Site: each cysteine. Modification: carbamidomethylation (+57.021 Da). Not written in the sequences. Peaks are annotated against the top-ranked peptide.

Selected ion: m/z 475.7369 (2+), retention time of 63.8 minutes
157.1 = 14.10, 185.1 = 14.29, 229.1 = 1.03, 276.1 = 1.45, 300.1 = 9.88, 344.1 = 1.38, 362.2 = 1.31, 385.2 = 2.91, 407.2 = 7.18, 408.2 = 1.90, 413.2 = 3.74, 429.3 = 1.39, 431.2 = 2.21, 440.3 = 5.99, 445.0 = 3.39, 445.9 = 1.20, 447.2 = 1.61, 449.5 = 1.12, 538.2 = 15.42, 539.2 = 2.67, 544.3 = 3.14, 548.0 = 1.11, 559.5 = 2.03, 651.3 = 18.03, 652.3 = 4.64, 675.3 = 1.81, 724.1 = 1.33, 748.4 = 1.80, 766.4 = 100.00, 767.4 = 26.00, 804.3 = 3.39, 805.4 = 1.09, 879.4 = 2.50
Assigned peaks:
m/z 766.4: y6+
m/z 767.4: y6+ 13C
m/z 651.3: y5+
m/z 538.2: y4+
m/z 185.1: b2+
m/z 157.1: a2+
m/z 300.1: b3+
m/z 407.2: y3+
m/z 440.3: y7++
m/z 652.3: y5+ 13C
m/z 413.2: b4+
m/z 804.3: b7+
m/z 544.3: b5+
m/z 385.2: a4+
m/z 539.2: y4+ 13C
m/z 879.4: y7+
m/z 431.2: y7-H2O++
m/z 408.2: y3+ 13C
m/z 675.3: b6+
m/z 748.4: y6-H2O+
m/z 805.4: b7+ 13C
Top candidate: ALDLMMEK
Probability: 0.99
Other possibilities: none
Modifications: none | Error: -2.1 ppm | Share of listed intensity explained: 93% | Bonds covered: 7 of 7 | Measured neutral mass: 949.459 Da

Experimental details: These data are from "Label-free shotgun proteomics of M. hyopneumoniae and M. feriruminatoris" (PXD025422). Species listed for the study: Mesomycoplasma hyopneumoniae 232 and Mycoplasma feriruminatoris. Whole-proteome label-free shotgun comparison of a slow-growing mycoplasma (M. hyopneumoniae) and a fast-growing one (M. feriruminatoris) to study proteome features linked to growth rate. Cells of each species were grown in their own medium, lysed with urea or SDS buffer, with two biological replicates per condition and species. Conditions of this sample: strain: 232; material: cells; medium: Hayflick medium without glucose with 0.5% sodium pyruvate; time: 48 h growth. Protease used: trypsin. The mass spectrometer used was LTQ Orbitrap Velos, with CID as the fragmentation method. Expect fragment mass errors of up to 0.5 m/z.